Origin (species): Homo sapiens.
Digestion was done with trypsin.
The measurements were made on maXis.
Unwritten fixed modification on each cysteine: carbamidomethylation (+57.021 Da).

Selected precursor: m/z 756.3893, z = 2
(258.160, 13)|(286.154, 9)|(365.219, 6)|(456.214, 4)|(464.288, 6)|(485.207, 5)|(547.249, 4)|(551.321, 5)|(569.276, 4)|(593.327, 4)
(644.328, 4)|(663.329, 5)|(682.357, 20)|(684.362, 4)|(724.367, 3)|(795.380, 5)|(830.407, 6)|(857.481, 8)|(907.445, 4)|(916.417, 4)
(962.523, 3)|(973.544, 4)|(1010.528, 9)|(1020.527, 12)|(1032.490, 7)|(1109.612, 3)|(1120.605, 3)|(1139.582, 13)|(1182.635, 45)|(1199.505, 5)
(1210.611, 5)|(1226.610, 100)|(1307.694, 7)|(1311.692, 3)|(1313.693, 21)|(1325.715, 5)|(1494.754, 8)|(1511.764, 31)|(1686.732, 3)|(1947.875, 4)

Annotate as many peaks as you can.
365.219,y3 +AFK
464.288,y4 +V
551.321,y5 +S
682.357,y6 +M
1010.528,y9 +SQI
1139.582,y10 +E
1226.610,y11 +S
286.154,b2 +WV
830.407,b7
258.160,a2
1511.764,precursor

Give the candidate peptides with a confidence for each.
WVSESQIMSVAFK
Chance of being right: 90%

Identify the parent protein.
Macrophage mannose receptor 1 (MRC1, P22897), residues 60 to 72.

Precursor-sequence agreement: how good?
The mass error is +9.9 ppm, as the calculated m/z is 756.3818.

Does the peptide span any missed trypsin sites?
Zero.

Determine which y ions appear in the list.
y3, y4, y5, y6, y9, y10 and y11.